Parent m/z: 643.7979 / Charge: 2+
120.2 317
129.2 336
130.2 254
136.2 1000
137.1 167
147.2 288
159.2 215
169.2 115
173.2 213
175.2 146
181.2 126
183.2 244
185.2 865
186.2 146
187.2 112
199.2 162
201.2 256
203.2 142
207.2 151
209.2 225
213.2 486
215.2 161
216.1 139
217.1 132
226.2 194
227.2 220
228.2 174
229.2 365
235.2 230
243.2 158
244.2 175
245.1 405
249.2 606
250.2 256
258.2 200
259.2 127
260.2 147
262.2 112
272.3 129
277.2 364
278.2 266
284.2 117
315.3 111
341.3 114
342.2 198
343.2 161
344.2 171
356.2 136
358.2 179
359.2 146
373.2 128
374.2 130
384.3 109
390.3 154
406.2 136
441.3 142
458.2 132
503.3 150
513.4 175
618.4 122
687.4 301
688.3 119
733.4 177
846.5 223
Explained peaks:
| m/z | ion |
|---|---|
| 147.2 | y(1) +K |
| 687.4 | y(6) |
| 229.2 | b(2) +[Acetyl]-AD |
| 358.2 | b(3) +E |
| 129.2 | y(1)-H2O |
| 258.2 | y(2)-H2O |
| 201.2 | a(2) |
| 159.2 | imm(W) |
| 688.3 | y(6) isotope |
Hits:
- [Acetyl]-ADEELPAGWEK - 0.90
Chemical formula: C57H83N13O21
Monoisotopic mass: 1285.5826 Da
Precursor error: -1.1 ppm
Explained intensity: 16%
Residues whose order the peaks leave open: A1-D2, E4-L5, P6-E10

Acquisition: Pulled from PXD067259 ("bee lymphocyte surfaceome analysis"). Origin (species): Apis mellifera. Conditions of this sample: material: hemocytes; extract: cell-surface tryptic shaving peptides. The sample was digested using trypsin. The mass spectrometer used was Orbitrap Exploris 240, with HCD as the fragmentation method. Fragments were measured at unit resolution, so match them within 0.5 m/z.